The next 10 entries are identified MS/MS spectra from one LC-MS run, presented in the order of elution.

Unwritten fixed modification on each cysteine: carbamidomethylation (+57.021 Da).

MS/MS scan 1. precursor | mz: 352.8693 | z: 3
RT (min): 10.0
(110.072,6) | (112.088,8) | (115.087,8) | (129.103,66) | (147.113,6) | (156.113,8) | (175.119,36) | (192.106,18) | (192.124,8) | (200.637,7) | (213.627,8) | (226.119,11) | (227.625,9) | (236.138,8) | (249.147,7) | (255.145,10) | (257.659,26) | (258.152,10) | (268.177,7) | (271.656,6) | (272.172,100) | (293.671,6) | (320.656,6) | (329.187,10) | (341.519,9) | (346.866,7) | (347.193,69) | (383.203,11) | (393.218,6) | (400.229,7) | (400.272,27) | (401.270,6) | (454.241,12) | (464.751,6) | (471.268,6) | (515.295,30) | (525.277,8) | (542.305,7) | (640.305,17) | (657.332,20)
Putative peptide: KRDAADKPR (99%)
Mass error: +2.3 ppm
Cleavages seen: 7 of 8
Stretches of unproven order: R2-D3
Fragment matches:
(110.072,6) ? | (112.088,8) imm(R-NH3) | (115.087,8) ? | (129.103,66) ? | (147.113,6) ? | (156.113,8) ? | (175.119,36) y1 | (192.106,18) b3-NH3^2 | (192.124,8) y3-NH3^2 | (200.637,7) y3^2 | (213.627,8) ? | (226.119,11) ? | (227.625,9) b4-NH3^2 | (236.138,8) b4^2 | (249.147,7) y4-H2O^2 | (255.145,10) y2-NH3 | (257.659,26) ? | (258.152,10) y4^2 | (268.177,7) b2-NH3 | (271.656,6) b5^2 | (272.172,100) y2 | (293.671,6) y5^2 | (320.656,6) b6-NH3^2 | (329.187,10) y6^2 | (341.519,9) ? | (346.866,7) precursor-H2O^3 | (347.193,69) precursor-NH3^3 | (383.203,11) b3-NH3 | (393.218,6) b7^2 | (400.229,7) b3 | (400.272,27) y3 | (401.270,6) ? | (454.241,12) b4-NH3 | (464.751,6) y8^2 | (471.268,6) b4 | (515.295,30) y4 | (525.277,8) b5-NH3 | (542.305,7) b5 | (640.305,17) b6-NH3 | (657.332,20) b6

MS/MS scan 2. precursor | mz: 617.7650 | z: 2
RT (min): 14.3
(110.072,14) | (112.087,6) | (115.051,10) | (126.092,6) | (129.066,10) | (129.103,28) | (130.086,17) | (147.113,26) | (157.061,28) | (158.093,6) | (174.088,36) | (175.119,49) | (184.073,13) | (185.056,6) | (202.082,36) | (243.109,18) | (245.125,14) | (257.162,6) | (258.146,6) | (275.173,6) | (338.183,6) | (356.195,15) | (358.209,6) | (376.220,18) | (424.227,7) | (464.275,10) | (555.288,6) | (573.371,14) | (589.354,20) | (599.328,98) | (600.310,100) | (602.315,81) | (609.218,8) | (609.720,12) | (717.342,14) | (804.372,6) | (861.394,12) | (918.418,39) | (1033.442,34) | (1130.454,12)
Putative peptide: NSDGGSDPETQK (99%)
Mass error: +3.6 ppm
Cleavages seen: 9 of 11
Stretches of unproven order: N1-S2, P8-E9
Fragment matches:
(110.072,14) ? | (112.087,6) ? | (115.051,10) internal-GG | (126.092,6) ? | (129.066,10) ? | (129.103,28) y1-H2O | (130.086,17) y1-NH3 | (147.113,26) y1 | (157.061,28) ? | (158.093,6) ? | (174.088,36) a2 | (175.119,49) ? | (184.073,13) b2-H2O | (185.056,6) b2-NH3 | (202.082,36) b2 | (243.109,18) ? | (245.125,14) ? | (257.162,6) y2-H2O | (258.146,6) y2-NH3 | (275.173,6) y2 | (338.183,6) ? | (356.195,15) ? | (358.209,6) y3-H2O | (376.220,18) y3 | (424.227,7) ? | (464.275,10) ? | (555.288,6) ? | (573.371,14) ? | (589.354,20) ? | (599.328,98) ? | (600.310,100) ? | (602.315,81) y5 | (609.218,8) ? | (609.720,12) ? | (717.342,14) y6 | (804.372,6) y7 | (861.394,12) y8 | (918.418,39) y9 | (1033.442,34) y10 | (1130.454,12) ?

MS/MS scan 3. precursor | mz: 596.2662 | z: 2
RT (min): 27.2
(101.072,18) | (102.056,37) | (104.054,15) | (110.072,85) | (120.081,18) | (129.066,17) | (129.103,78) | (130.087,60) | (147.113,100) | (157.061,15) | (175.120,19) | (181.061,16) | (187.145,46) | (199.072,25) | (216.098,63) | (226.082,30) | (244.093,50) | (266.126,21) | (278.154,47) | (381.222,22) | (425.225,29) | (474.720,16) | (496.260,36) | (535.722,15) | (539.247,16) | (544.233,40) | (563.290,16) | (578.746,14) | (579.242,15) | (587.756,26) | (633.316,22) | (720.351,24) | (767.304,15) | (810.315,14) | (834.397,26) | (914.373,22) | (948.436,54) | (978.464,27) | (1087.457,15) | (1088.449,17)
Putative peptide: NENNSHAFMK (99%)
Mass error: +3.3 ppm
Cleavages seen: 9 of 9
Stretches of unproven order: none
Fragment matches:
(101.072,18) ? | (102.056,37) imm(E) | (104.054,15) imm(M) | (110.072,85) imm(H) | (120.081,18) imm(F) | (129.066,17) ? | (129.103,78) y1-H2O | (130.087,60) y1-NH3 | (147.113,100) y1 | (157.061,15) ? | (175.120,19) ? | (181.061,16) ? | (187.145,46) ? | (199.072,25) ? | (216.098,63) a2 | (226.082,30) b2-H2O | (244.093,50) b2 | (266.126,21) ? | (278.154,47) y2 | (381.222,22) ? | (425.225,29) y3 | (474.720,16) y8^2 | (496.260,36) y4 | (535.722,15) ? | (539.247,16) y9^2 | (544.233,40) ? | (563.290,16) ? | (578.746,14) ? | (579.242,15) ? | (587.756,26) precursor-NH3^2 | (633.316,22) y5 | (720.351,24) y6 | (767.304,15) b7 | (810.315,14) ? | (834.397,26) y7 | (914.373,22) b8 | (948.436,54) y8 | (978.464,27) ? | (1087.457,15) ? | (1088.449,17) ?

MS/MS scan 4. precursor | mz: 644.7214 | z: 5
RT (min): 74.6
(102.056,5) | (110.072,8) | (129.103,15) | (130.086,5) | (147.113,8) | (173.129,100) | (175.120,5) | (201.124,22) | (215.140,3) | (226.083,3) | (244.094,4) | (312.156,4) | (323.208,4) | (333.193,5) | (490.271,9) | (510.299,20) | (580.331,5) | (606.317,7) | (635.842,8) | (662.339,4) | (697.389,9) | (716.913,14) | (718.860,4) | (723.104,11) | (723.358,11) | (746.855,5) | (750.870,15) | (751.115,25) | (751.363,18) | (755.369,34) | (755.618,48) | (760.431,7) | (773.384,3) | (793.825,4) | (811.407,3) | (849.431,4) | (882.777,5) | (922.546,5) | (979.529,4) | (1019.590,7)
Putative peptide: SLENETLNKEEDCHSPTSKPPKPDQPLK at M+1 (85%)
Cleavages seen: 11 of 27
Stretches of unproven order: S1-L2, E3-E5, T6-L7, K9-D12, C13-H14, P16-K19, P21-K22, P23-L27
Fragment matches:
(102.056,5) imm(E) | (110.072,8) imm(H) | (129.103,15) y1-H2O | (130.086,5) y1-NH3 | (147.113,8) y1 | (173.129,100) a2 | (175.120,5) ? | (201.124,22) b2 | (215.140,3) internal-TL | (226.083,3) internal-EN-H2O | (244.094,4) internal-EN | (312.156,4) b3-H2O | (323.208,4) internal-KPP | (333.193,5) ? | (490.271,9) ? | (510.299,20) y9^2 | (580.331,5) ? | (606.317,7) y16^3 | (635.842,8) ? | (662.339,4) ? | (697.389,9) y6 | (716.913,14) y13^2 | (718.860,4) ? | (723.104,11) ? | (723.358,11) ? | (746.855,5) ? | (750.870,15) ? | (751.115,25) ? | (751.363,18) ? | (755.369,34) ? | (755.618,48) ? | (760.431,7) y14^2 | (773.384,3) y20^3 | (793.825,4) ? | (811.407,3) y21^3 | (849.431,4) ? | (882.777,5) y23^3 | (922.546,5) y8 | (979.529,4) ? | (1019.590,7) y9

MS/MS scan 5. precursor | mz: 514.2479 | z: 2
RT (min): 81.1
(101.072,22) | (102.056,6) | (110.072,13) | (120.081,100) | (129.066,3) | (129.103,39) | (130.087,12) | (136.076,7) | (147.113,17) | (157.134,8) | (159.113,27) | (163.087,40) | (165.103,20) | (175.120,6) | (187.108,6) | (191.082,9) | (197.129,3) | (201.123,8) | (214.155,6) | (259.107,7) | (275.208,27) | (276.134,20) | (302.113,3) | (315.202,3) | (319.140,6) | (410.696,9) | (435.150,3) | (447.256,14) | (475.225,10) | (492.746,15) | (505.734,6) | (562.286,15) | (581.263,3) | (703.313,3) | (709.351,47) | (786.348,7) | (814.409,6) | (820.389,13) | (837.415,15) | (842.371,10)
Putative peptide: (carb)-FQFDGDKK (99%)
Mass error: +4.1 ppm
Cleavages seen: 6 of 7
Stretches of unproven order: G5-D6
Fragment matches:
(101.072,22) imm(Q) | (102.056,6) ? | (110.072,13) ? | (120.081,100) imm(F) | (129.066,3) ? | (129.103,39) y1-H2O | (130.087,12) y1-NH3 | (136.076,7) ? | (147.113,17) y1 | (157.134,8) ? | (159.113,27) ? | (163.087,40) a1 | (165.103,20) ? | (175.120,6) ? | (187.108,6) ? | (191.082,9) b1 | (197.129,3) ? | (201.123,8) ? | (214.155,6) ? | (259.107,7) ? | (275.208,27) y2 | (276.134,20) internal-QF | (302.113,3) b2-NH3 | (315.202,3) ? | (319.140,6) b2 | (410.696,9) y7-NH3^2 | (435.150,3) internal-FDGD | (447.256,14) y4 | (475.225,10) ? | (492.746,15) ? | (505.734,6) precursor-NH3^2 | (562.286,15) y5 | (581.263,3) ? | (703.313,3) ? | (709.351,47) y6 | (786.348,7) ? | (814.409,6) ? | (820.389,13) y7-NH3 | (837.415,15) y7 | (842.371,10) ?

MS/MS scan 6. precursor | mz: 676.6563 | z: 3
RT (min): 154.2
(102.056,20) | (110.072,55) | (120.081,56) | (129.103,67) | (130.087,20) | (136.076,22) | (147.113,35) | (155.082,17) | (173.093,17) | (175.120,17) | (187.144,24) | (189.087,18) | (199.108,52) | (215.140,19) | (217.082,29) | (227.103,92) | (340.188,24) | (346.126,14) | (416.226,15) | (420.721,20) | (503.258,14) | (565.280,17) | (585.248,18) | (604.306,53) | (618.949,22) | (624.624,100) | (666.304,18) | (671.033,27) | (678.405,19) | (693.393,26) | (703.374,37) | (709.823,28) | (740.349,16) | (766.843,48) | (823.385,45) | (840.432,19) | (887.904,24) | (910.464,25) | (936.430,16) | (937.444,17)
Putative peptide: (carb)-IPEINSSDMSAHVTSPSGR (99%)
Mass error: +4.6 ppm
Cleavages seen: 13 of 18
Stretches of unproven order: S7-D8, M9-A11, P16-G18
Fragment matches:
(102.056,20) imm(E) | (110.072,55) imm(H) | (120.081,56) ? | (129.103,67) a1 | (130.087,20) ? | (136.076,22) ? | (147.113,35) ? | (155.082,17) ? | (173.093,17) ? | (175.120,17) y1 | (187.144,24) ? | (189.087,18) internal-TS | (199.108,52) internal-PE-CO | (215.140,19) ? | (217.082,29) ? | (227.103,92) internal-PE | (340.188,24) internal-PEI | (346.126,14) ? | (416.226,15) y4 | (420.721,20) y8^2 | (503.258,14) y5 | (565.280,17) y11^2 | (585.248,18) ? | (604.306,53) y6 | (618.949,22) ? | (624.624,100) y18^3 | (666.304,18) y13^2 | (671.033,27) ? | (678.405,19) ? | (693.393,26) ? | (703.374,37) y7 | (709.823,28) y14^2 | (740.349,16) ? | (766.843,48) y15^2 | (823.385,45) y16^2 | (840.432,19) y8 | (887.904,24) y17^2 | (910.464,25) ? | (936.430,16) y18^2 | (937.444,17) ?

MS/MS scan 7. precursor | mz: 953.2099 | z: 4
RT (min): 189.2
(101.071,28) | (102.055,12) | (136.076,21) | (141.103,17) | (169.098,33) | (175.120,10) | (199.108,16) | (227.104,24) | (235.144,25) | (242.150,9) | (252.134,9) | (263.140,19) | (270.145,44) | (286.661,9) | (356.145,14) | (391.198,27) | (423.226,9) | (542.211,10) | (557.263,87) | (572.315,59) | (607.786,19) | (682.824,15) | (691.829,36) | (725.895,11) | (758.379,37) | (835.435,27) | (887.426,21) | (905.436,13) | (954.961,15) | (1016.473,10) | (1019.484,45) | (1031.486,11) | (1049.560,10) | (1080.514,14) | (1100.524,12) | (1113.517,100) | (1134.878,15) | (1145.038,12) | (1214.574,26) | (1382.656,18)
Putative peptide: YVQPPEVIGPMRPEQFSDEVEPATPEEGEPATQR (90%)
Mass error: +5.6 ppm
Cleavages seen: 11 of 33
Stretches of unproven order: Y1-V2, P4-E19, V20-E21, P22-A23, G28-E29, P30-Q33
Fragment matches:
(101.071,28) imm(Q) | (102.055,12) imm(E) | (136.076,21) imm(Y) | (141.103,17) internal-PA-CO | (169.098,33) internal-PA | (175.120,10) y1 | (199.108,16) internal-TP | (227.104,24) internal-PE | (235.144,25) a2 | (242.150,9) ? | (252.134,9) internal-PAT-H2O | (263.140,19) b2 | (270.145,44) internal-PAT | (286.661,9) y5^2 | (356.145,14) internal-PEE | (391.198,27) b3 | (423.226,9) internal-PPEV | (542.211,10) internal-PEEGE | (557.263,87) y10^2 | (572.315,59) y5 | (607.786,19) y11^2 | (682.824,15) y13-H2O^2 | (691.829,36) y13^2 | (725.895,11) ? | (758.379,37) y7 | (835.435,27) ? | (887.426,21) y8 | (905.436,13) ? | (954.961,15) ? | (1016.473,10) y9 | (1019.484,45) ? | (1031.486,11) ? | (1049.560,10) ? | (1080.514,14) ? | (1100.524,12) b19^2 | (1113.517,100) y10 | (1134.878,15) ? | (1145.038,12) ? | (1214.574,26) y11 | (1382.656,18) y13

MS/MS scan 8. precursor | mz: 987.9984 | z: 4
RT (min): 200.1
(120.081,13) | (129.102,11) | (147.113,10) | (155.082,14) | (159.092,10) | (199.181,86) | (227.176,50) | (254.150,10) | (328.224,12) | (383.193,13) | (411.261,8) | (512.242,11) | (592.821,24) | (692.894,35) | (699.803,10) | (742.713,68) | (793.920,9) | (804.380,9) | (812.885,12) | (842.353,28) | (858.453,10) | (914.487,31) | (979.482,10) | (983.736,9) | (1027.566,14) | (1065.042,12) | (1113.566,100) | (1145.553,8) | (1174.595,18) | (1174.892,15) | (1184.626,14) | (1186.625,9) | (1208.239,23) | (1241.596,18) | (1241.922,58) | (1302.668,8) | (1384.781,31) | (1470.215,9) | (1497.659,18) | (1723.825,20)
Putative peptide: LLTTSTEQHPNLCEVPGVEEQSDPLFIGGPRPTMAK (90%)
Mass error: +6.3 ppm
Cleavages seen: 10 of 35
Stretches of unproven order: T4-E14, G17-Q21, S22-D23, P24-F26, G28-A35
Fragment matches:
(120.081,13) imm(F) | (129.102,11) y1-H2O | (147.113,10) y1 | (155.082,14) internal-PG | (159.092,10) ? | (199.181,86) a2 | (227.176,50) b2 | (254.150,10) internal-VPG | (328.224,12) b3 | (383.193,13) internal-EVPG | (411.261,8) b4-H2O | (512.242,11) ? | (592.821,24) ? | (692.894,35) y13^2 | (699.803,10) ? | (742.713,68) y21^3 | (793.920,9) y15^2 | (804.380,9) b14-NH3^2 | (812.885,12) b14^2 | (842.353,28) ? | (858.453,10) ? | (914.487,31) y9 | (979.482,10) ? | (983.736,9) precursor-NH3^4 | (1027.566,14) y10 | (1065.042,12) y20^2 | (1113.566,100) y21^2 | (1145.553,8) ? | (1174.595,18) ? | (1174.892,15) ? | (1184.626,14) ? | (1186.625,9) ? | (1208.239,23) ? | (1241.596,18) y34^3 | (1241.922,58) y34^3 M+1 | (1302.668,8) ? | (1384.781,31) y13 | (1470.215,9) ? | (1497.659,18) ? | (1723.825,20) b15

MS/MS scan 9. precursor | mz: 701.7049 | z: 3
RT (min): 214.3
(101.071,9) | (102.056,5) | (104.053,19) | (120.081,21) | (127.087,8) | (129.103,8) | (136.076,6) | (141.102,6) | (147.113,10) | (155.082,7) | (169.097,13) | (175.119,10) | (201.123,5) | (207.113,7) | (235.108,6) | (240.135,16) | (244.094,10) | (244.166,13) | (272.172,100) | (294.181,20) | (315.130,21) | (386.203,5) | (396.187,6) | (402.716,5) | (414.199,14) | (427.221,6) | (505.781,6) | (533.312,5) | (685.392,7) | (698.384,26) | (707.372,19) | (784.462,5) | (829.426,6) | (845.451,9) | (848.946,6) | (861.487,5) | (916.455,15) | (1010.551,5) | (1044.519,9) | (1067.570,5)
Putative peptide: QDAVPPVPAALQSMPTLDPR (98%)
Mass error: +4.7 ppm
Cleavages seen: 10 of 19
Stretches of unproven order: Q1-D2, P5-V7, P8-L11, P15-D18
Fragment matches:
(101.071,9) a1 | (102.056,5) ? | (104.053,19) imm(M) | (120.081,21) ? | (127.087,8) ? | (129.103,8) ? | (136.076,6) ? | (141.102,6) internal-PA-CO | (147.113,10) ? | (155.082,7) ? | (169.097,13) internal-PA | (175.119,10) y1 | (201.123,5) ? | (207.113,7) ? | (235.108,6) ? | (240.135,16) internal-PAA | (244.094,10) b2 | (244.166,13) ? | (272.172,100) y2 | (294.181,20) internal-VPP | (315.130,21) b3 | (386.203,5) a4 | (396.187,6) b4-H2O | (402.716,5) ? | (414.199,14) b4 | (427.221,6) internal-PTLD | (505.781,6) ? | (533.312,5) internal-PPVPAA | (685.392,7) ? | (698.384,26) y6 | (707.372,19) b7 | (784.462,5) ? | (829.426,6) y7 | (845.451,9) y16^2 | (848.946,6) ? | (861.487,5) ? | (916.455,15) y8 | (1010.551,5) ? | (1044.519,9) y9 | (1067.570,5) ?

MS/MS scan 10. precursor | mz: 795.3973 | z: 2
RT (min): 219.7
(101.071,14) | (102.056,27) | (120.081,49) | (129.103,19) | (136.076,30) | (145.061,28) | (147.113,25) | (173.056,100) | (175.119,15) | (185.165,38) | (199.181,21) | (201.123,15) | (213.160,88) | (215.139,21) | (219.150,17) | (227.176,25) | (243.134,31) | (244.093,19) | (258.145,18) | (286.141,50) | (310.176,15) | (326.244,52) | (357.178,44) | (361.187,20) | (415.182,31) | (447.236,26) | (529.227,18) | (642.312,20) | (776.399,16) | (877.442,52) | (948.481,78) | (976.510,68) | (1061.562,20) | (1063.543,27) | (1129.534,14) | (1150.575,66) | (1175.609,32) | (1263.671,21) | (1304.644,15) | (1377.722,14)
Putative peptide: (carb)-ELENLATSLEHYK (99%)
Mass error: +4.2 ppm
Cleavages seen: 10 of 12
Stretches of unproven order: S8-E10
Fragment matches:
(101.071,14) ? | (102.056,27) imm(E) | (120.081,49) ? | (129.103,19) y1-H2O | (136.076,30) imm(Y) | (145.061,28) a1 | (147.113,25) y1 | (173.056,100) b1 | (175.119,15) ? | (185.165,38) ? | (199.181,21) ? | (201.123,15) internal-SL | (213.160,88) ? | (215.139,21) internal-LE-CO | (219.150,17) ? | (227.176,25) ? | (243.134,31) internal-LE | (244.093,19) internal-EN | (258.145,18) a2 | (286.141,50) b2 | (310.176,15) y2 | (326.244,52) ? | (357.178,44) internal-LEN | (361.187,20) ? | (415.182,31) b3 | (447.236,26) y3 | (529.227,18) b4 | (642.312,20) b5 | (776.399,16) y6 | (877.442,52) y7 | (948.481,78) y8 | (976.510,68) ? | (1061.562,20) y9 | (1063.543,27) ? | (1129.534,14) ? | (1150.575,66) ? | (1175.609,32) y10 | (1263.671,21) ? | (1304.644,15) y11 | (1377.722,14) ?

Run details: The sample was obtained from Homo sapiens. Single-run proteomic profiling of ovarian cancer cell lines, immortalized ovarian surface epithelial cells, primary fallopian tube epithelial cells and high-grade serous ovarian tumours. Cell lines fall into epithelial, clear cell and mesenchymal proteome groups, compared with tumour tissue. Conditions of this sample: material: cell line; strain: IGROV1CP. Proteins were proteolysed with trypsin. The fragments were produced by HCD.